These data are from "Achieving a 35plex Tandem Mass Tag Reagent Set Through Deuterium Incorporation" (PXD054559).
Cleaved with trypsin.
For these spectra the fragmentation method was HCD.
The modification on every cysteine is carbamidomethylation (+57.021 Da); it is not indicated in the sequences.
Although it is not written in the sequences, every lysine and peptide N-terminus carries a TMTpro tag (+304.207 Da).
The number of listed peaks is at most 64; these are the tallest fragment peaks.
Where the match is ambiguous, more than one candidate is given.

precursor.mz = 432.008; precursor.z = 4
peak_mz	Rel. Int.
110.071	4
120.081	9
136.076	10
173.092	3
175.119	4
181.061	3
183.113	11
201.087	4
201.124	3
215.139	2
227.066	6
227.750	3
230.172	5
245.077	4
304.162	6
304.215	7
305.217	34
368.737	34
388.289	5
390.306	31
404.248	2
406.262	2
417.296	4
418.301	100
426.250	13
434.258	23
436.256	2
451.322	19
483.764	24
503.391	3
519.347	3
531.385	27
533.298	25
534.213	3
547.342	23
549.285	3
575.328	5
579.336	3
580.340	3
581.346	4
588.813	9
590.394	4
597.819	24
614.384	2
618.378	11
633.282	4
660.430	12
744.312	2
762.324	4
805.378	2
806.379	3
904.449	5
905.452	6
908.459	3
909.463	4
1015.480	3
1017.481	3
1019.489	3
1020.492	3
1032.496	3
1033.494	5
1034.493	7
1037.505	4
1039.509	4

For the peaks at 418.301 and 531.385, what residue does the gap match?
The residue matching the gap of 113.084 is leucine or isoleucine (L/I), residue mass 113.084.

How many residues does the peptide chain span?
It contains 9 residues.

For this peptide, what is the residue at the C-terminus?
K, that is, lysine.

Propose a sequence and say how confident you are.
#1 LIEVDDERK, secure

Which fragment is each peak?
418.301: b1
368.737: y3(2+)
305.217: intact tag
390.306: a1
531.385: b2
533.298: y6(2+)
597.819: y7(2+)
483.764: y5(2+)
451.322: y1
426.250: y4(2+)
660.430: b3
588.813: y7-H2O(2+)
304.215: y2(2+)
227.066: DE-H2O internal
590.394: y2-NH3
245.077: DE internal
503.391: a2

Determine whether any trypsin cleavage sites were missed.
Missed cleavages: 1; C-terminal to R8.

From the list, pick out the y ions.
y1, y2, y3, y4, y5, y6 and y7.

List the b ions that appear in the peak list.
b1, b2 and b3.

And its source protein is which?
Small ribosomal subunit protein eS6 (RPS6, P62753), residues 15 to 23.